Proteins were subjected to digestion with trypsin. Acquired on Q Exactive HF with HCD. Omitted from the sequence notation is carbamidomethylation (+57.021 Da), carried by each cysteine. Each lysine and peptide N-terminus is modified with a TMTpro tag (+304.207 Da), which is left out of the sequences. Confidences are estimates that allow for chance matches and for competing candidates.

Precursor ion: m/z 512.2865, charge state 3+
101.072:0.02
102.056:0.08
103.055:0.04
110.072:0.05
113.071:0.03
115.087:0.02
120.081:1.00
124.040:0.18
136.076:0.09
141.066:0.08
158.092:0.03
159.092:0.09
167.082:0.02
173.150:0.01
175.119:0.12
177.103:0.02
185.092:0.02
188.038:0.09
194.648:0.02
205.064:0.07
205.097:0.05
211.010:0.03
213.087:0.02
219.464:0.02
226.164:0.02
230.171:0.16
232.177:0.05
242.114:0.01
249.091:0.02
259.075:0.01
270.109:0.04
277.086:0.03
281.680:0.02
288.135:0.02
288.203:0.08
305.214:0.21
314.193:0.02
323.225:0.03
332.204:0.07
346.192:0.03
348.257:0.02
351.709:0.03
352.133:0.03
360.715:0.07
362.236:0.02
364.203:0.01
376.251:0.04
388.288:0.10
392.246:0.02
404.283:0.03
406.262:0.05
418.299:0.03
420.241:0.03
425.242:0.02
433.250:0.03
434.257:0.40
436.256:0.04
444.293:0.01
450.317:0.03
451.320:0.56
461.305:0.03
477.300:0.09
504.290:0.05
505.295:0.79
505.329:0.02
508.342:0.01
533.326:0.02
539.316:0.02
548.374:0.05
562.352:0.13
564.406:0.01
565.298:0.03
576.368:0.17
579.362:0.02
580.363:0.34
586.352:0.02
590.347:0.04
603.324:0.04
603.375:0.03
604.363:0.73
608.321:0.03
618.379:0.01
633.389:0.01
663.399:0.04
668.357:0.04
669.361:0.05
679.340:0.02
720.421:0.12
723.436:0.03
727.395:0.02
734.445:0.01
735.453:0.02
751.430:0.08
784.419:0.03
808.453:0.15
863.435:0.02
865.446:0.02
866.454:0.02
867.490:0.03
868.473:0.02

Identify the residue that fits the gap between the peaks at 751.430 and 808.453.
The gap amounts to 57.023; the matching residue is glycine (G) at residue mass 57.021.

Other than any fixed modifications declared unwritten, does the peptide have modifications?
Yes, it carries oxidation on M6.

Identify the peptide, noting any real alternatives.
{"EAVFGM[+15.9949]EK": "99%"}

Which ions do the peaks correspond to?
immonium E = 102.056 | immonium F = 120.081 | FG-CO internal = 177.103 | GM[+15.9949] internal = 205.064 | FG internal = 205.097 | y1^2+ = 226.164 | M[+15.9949]E-CO internal = 249.091 | M[+15.9949]E-H2O internal = 259.075 | M[+15.9949]E internal = 277.086 | y2-H2O^2+ = 281.680 | whole tag = 305.214 | y3-CH4SO^2+ = 332.204 | FGM[+15.9949] internal = 352.133 | y3^2+ = 364.203 | a1 = 406.262 | b1 = 434.257 | y1 = 451.320 | a2 = 477.300 | b2 = 505.295 | y2-H2O = 562.352 | a3 = 576.368 | y2 = 580.363 | b3-H2O = 586.352 | b3 = 604.363 | y3-CH4SO = 663.399 | y4-CH4SO = 720.421 | a4 = 723.436 | y3 = 727.395 | b4 = 751.430 | y4 = 784.419 | b5 = 808.453 | y5-CH4SO = 867.490

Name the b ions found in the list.
b1, b2, b3, b4 and b5.